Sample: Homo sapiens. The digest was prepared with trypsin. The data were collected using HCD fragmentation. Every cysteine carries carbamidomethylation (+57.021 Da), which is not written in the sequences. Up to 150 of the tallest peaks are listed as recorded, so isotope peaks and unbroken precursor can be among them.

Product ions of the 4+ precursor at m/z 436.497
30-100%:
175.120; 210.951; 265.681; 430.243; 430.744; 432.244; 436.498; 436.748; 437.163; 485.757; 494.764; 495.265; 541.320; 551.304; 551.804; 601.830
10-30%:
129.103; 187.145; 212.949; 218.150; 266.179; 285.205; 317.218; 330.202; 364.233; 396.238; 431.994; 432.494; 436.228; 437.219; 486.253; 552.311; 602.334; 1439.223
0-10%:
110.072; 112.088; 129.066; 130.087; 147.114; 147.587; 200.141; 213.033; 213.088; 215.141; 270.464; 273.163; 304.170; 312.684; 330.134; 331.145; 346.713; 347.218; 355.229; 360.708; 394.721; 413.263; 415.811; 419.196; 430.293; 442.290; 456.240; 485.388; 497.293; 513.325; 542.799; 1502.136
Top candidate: RKQQTLEAEEAKRR [almost certain]
Mods: none
Formula: C71H127N27O24
Cleavages seen: 10 of 13
Protein: Drebrin (DBN1, Q16643)
Position in protein: 237-250
Measured neutral mass: 1741.959 Da
Peak annotations: 494.764 (y8++); 436.748 (precursor++++ 13C); 430.243 (y7++); 551.304 (y9++); 175.120 (y1+); 495.265 (y8++ 13C); 436.498 (precursor++++); 432.244 (precursor-NH3++++); 551.804 (y9++ 13C); 430.744 (y7++ 13C); 601.830 (y10++); 265.681 (y4++); 541.320 (b4+); 485.757 (y8-H2O++); 432.494 (precursor-NH3++++ 13C); 396.238 (b3-NH3+); 330.202 (y5++); 602.334 (y10++ 13C); 187.145 (internal TL-CO); 285.205 (b2+); 431.994 (precursor-H2O++++); 552.311 (y9++ 13C2); 413.263 (b3+); 112.088 (immonium R-NH3); 312.684 (b5-H2O++); 215.141 (internal TL); 513.325 (y4-NH3+); 542.799 (b9++); 442.290 (y3-NH3+); 394.721 (y6++); 200.141 (internal AK)